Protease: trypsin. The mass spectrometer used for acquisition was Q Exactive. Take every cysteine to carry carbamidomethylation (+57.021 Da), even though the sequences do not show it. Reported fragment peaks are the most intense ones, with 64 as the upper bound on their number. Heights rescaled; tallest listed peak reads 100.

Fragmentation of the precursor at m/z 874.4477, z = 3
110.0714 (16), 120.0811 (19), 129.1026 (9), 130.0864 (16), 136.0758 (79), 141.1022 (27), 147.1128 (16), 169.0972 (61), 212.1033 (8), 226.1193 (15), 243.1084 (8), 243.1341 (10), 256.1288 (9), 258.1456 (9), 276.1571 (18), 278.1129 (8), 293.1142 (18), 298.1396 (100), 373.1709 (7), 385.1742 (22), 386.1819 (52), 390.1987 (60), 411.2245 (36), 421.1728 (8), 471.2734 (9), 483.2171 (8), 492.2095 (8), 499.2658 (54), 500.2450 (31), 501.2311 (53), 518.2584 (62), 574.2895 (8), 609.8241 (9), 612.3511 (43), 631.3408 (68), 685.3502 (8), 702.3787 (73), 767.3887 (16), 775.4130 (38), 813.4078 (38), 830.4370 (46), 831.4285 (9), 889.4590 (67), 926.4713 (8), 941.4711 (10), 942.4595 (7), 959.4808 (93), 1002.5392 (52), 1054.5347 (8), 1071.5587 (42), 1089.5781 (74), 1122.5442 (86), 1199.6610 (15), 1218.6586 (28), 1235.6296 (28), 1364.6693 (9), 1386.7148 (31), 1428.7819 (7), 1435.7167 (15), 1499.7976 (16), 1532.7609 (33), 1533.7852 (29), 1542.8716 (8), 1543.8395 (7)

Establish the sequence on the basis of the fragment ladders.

Precursor m/z 874.4477 at 3+ works out to 2620.321 Da neutral mass.

Beginning at water plus a proton (19.018), read the y ions from the C-terminus:
y1 147.1128: +128.0950 = K
y2 276.1571: +129.0443 = E
y3 390.1987: +114.0416 = N
y4 518.2584: +128.0597 = Q
y5 631.3408: +113.0824 = L/I
y6 702.3787: +71.0379 = A
y7 830.4370: +128.0583 = Q
y8 959.4808: +129.0438 = E
y9 1122.5442: +163.0634 = Y
y10 1235.6296: +113.0854 = L/I
y11 1364.6693: +129.0397 = E
y12 1435.7167: +71.0474 = A
y13 1532.7609: +97.0442 = P
Final y -> MH+: 1088.57 = a gap, not read here

From a start of one proton (1.007), the b ions read from the N-terminal end:
b 386.1819: +385.1746 = a gap, not read here
b 499.2658: +113.0839 = L/I
b 612.3511: +113.0853 = L/I
b 775.4130: +163.0619 = Y
b 889.4590: +114.0460 = N
b 1002.5392: +113.0802 = L/I
b 1089.5781: +87.0389 = S
b 1386.7148: +297.1367 = a gap, not read here
b 1499.7976: +113.0828 = L/I

These singly charged ions give only part of the sequence: (385.1746 Da)LLYNLSPAELYEQALQNEK. L = Leu or Ile.

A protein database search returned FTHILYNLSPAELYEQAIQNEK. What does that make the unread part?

385.1746 = FTH (calculated 385.175)
The whole peptide comes to 2620.317 Da, against 2620.321 measured.

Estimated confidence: 0.99
Assigned peaks: 298.14: int(PAE); 959.48: y8; 1122.54: y9; 136.08: immonium Y; 1089.58: b9; 702.38: y6; 631.34: y5; 889.46: b7; 518.26: y4; 169.10: int(PA); 390.20: y3; 499.27: b4; 501.23: y4-NH3; 1002.54: b8; 386.18: b3; 830.44: y7; 612.35: b5; 1071.56: b9-H2O; 775.41: b6; 813.41: y7-NH3; 411.22: int(PAEL); 1532.76: y13; 500.25: y4-H2O; 1386.71: b12; 1235.63: y10; 141.10: int(PA-CO); 385.17: int(SPAE); 120.08: immonium F; 276.16: y2; 293.11: int(YE); 1499.80: b13; 147.11: y1; 110.07: immonium H; 130.09: y1-NH3; 1435.72: y12; 941.47: y8-H2O; 243.13: int(EL); 129.10: y1-H2O; 256.13: int(SPA); 1364.67: y11; 471.27: a4; 258.15: y2-H2O; 685.35: y6-NH3; 421.17: int(YEQ); 574.29: int(PAELY); 492.21: int(YEQA); 243.11: int(QN); 278.11: int(YN); 942.46: y8-NH3; 373.17: y3-NH3